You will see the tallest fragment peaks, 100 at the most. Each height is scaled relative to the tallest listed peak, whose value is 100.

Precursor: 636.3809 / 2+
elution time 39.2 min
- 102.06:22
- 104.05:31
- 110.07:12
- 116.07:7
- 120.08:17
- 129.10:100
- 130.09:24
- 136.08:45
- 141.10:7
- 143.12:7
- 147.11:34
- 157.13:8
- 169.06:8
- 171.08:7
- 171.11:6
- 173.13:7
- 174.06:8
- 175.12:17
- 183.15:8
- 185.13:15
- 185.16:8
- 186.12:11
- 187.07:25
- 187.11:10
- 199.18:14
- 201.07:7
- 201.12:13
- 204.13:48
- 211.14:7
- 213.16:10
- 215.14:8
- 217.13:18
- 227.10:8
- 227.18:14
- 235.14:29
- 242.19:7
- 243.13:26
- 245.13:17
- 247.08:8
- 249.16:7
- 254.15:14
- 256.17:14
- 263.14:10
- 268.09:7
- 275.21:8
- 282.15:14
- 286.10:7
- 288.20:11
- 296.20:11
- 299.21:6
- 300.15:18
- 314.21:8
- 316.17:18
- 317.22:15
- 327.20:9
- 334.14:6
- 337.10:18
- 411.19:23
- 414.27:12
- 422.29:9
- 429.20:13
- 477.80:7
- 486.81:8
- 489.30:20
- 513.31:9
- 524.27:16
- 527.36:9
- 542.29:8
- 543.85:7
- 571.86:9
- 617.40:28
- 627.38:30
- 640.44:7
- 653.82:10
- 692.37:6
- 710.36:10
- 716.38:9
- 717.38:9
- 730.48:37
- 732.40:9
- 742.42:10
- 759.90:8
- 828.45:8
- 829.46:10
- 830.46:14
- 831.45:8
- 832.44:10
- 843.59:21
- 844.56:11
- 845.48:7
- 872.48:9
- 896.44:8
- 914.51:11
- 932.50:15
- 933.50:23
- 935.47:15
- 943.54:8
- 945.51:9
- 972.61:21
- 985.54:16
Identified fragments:
m/z 147.11: y1+ +K
m/z 204.13: y2+ +G
m/z 317.22: y3+ +I
m/z 489.30: y5+ +TA
m/z 617.40: y6+ +K
m/z 730.48: y7+ +L
m/z 422.29: y8++ +L
m/z 972.61: y9+ +E
m/z 486.81: y9++
m/z 571.86: y11++ +GL
m/z 187.07: b2+ +EG
m/z 300.15: b3+ +L
m/z 429.20: b4+ +E
m/z 542.29: b5+ +L
m/z 129.10: y1-H2O+
m/z 130.09: y1-NH3+
m/z 186.12: y2-H2O+
m/z 187.11: y2-NH3+
m/z 299.21: y3-H2O+
m/z 477.80: y9-H2O++
m/z 169.06: b2-H2O+
m/z 282.15: b3-H2O+
m/z 411.19: b4-H2O+
m/z 524.27: b5-H2O+
m/z 102.06: a1+
m/z 627.38: parent-H2O++
Call: EGLELLKTAIGK, probability 99%
Backbone bonds with an ion: 10 of 11
From protein: Alpha-enolase (ENO1, P06733)
Position in protein: 222-233
Organism: Homo sapiens
Residues the ladder does not order: T8-A9

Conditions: Organism of origin: Homo sapiens. The study examines PRMT5, a symmetric arginine dimethyltransferase, and its interacting nuclear and mitochondrial proteins in human cells, and evaluates arginine methylation of these partners. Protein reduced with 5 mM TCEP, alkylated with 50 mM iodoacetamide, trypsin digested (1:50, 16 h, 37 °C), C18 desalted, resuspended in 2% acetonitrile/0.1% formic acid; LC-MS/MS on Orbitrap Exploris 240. Experimental condition: treatment: untreated. Cleavage enzyme: trypsin. The fragmentation method was HCD, and the measurements were made on Orbitrap Exploris 240.